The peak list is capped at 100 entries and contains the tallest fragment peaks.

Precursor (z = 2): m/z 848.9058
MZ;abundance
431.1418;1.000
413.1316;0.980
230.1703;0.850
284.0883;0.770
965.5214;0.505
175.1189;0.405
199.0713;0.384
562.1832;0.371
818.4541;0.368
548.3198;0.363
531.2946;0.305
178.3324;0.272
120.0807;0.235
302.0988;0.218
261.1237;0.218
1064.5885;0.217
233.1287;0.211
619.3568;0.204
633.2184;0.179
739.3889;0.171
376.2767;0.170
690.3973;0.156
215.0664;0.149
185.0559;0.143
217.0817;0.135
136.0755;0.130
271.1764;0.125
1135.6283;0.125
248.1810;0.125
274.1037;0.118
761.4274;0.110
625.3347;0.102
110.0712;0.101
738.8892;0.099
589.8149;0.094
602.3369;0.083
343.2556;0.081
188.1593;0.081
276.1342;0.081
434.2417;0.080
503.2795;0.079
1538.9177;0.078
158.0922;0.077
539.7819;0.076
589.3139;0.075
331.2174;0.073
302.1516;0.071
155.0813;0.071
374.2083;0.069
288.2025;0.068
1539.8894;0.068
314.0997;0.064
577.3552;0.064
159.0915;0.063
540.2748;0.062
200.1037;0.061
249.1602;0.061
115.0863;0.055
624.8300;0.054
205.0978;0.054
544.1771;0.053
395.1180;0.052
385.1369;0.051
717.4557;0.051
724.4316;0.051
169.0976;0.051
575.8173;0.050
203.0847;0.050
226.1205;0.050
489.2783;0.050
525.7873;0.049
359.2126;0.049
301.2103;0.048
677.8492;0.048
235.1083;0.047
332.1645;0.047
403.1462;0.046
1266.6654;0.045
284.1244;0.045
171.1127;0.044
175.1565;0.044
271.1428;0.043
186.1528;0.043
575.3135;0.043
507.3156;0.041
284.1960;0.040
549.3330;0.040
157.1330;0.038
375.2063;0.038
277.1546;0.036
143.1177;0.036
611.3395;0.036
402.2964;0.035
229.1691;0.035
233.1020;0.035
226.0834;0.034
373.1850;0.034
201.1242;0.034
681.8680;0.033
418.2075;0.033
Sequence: [+42.0106]-GDSEMAVFGAAAPYLR - 0.99
Chemical formula: C75H113N19O24S
Theoretical neutral mass: 1695.7927 Da
Explained intensity: 67%
Bond coverage: 13 of 15
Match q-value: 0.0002
Source protein: Myosin-7 (MYH7, P12883)
Protein's organism: Homo sapiens
Measured neutral mass: 1695.797 Da
Residues the ladder does not order: G1-D2, P13-Y14
Fragment assignments:
y1+	175.1189
y2+	288.2025
y4+	548.3198
y5+	619.3568
y6+	690.3973
y7+	761.4274
y8+	818.4541
y9+	965.5214
y10+	1064.5885
y11+	1135.6283
y12+	1266.6654
b2+	215.0664
b3+	302.0988
b4+	431.1418
b5+	562.1832
b6+	633.2184
y1-NH3+	158.0922
y2-NH3+	271.1764
y3-NH3+	434.2417
y4-NH3+	531.2946
b3-H2O+	284.0883
b4-H2O+	413.1316
b5-H2O+	544.1771
a3+	274.1037
a4+	403.1462
int(AV-CO)	143.1177
int(AP)	169.0976
int(AV)	171.1127
int(SE-H2O)	199.0713
int(GAA)	200.1037
int(MA)	203.0847
int(FG)	205.0978
int(SE)	217.0817
int(PY-CO)	233.1287
int(YL-CO)	249.1602
int(PY)	261.1237
int(GAAA)	271.1428
int(FGA)	276.1342
int(YL)	277.1546
int(MAV)	302.1516
int(PYL)	374.2083
int(AVFG)	375.2063
Imm-F	120.0807
Imm-Y	136.0755

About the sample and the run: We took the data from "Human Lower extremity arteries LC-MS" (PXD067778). Species: Homo sapiens. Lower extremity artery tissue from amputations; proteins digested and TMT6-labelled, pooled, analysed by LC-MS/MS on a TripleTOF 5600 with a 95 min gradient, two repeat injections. Sample details: material: lower extremity artery. The protease here was trypsin. Mass spectrometer TripleTOF 5600, fragmentation HCD.